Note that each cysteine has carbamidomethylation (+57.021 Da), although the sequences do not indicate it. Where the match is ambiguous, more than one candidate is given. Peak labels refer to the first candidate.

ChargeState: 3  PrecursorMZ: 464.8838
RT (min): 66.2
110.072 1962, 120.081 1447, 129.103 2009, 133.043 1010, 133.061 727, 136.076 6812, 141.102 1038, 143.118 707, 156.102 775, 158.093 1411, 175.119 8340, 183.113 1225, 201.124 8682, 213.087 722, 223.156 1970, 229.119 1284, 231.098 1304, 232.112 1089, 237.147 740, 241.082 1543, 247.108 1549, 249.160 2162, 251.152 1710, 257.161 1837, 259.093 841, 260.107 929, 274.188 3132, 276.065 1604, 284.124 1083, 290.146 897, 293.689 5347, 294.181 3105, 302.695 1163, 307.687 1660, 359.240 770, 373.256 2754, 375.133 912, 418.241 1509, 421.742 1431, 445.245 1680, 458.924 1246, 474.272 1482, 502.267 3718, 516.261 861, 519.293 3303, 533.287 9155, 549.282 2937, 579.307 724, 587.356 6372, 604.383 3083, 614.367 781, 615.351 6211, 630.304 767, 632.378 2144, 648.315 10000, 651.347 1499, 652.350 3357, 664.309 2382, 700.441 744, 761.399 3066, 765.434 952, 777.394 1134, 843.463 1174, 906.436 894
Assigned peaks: 201.124 -> a2, 175.119 -> y1, 549.282 -> y4, 664.309 -> y5, 418.241 -> y3, 158.093 -> y1-NH3, 229.119 -> b2, 777.394 -> y6, 290.146 -> y2, 906.436 -> y7, 630.304 -> y10-H2O++
Best match: DLEEELDMKDR 99%
Formula: C56H93N15O24S | Calculated monoisotopic mass: 1391.6239 Da | Precursor mass error: +4.1 ppm | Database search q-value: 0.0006 | Protein: Unconventional myosin-Va (Myo5c, E9Q1F5) | Residues whose order the peaks leave open: D1-L2

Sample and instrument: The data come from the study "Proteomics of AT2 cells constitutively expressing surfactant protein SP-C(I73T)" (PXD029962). Sample from Mus musculus. Proteomic comparison of isolated lung alveolar type 2 cells from postnatal day 21 mice. Mice carry the surfactant protein C I73T knock-in mutation, with or without AT2-specific Emc3 deletion, and are compared with controls. The aim is to see how Emc3 loss changes the proteome altered by the mutation. Conditions of this sample: strain: C57BL/6J; material: isolated lung alveolar type 2 cells; genotype: wild type (WT/CreERT). Proteolysis: trypsin. MS2 spectra: HCD, acquired on Q Exactive HF.